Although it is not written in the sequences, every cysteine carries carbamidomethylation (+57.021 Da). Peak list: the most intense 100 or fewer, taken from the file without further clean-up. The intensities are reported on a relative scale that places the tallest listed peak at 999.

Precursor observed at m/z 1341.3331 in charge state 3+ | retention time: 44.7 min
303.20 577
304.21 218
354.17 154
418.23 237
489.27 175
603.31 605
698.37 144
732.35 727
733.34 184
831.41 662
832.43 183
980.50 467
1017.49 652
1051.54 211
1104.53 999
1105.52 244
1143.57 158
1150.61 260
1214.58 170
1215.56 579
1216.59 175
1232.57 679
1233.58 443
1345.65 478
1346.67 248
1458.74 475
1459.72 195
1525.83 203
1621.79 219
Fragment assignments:
303.20  y3
304.21  y3 iso1
354.17  int(PAGQ)
418.23  y4
489.27  y5
603.31  y6
732.35  y7
831.41  y8
1017.49  y9
1104.53  y10
1214.58  y11-H2O
1215.56  y11-NH3
1232.57  y11
1233.58  y11 iso1
1345.65  y12
1458.74  y13
1459.72  b26++
1525.83  b14
1621.79  y14
Rank 1: VIYPAGQKQEQLAVTNNDENSTYLIQSWVENADGVK, 0.90
PTMs: none
Theoretical neutral mass: 4020.9705 Da
Order not shown by the fragments: V1-V14, T15-T22, G34-K36

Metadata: Proteins were cut into peptides with trypsin. For these measurements the instrument was Q Exactive.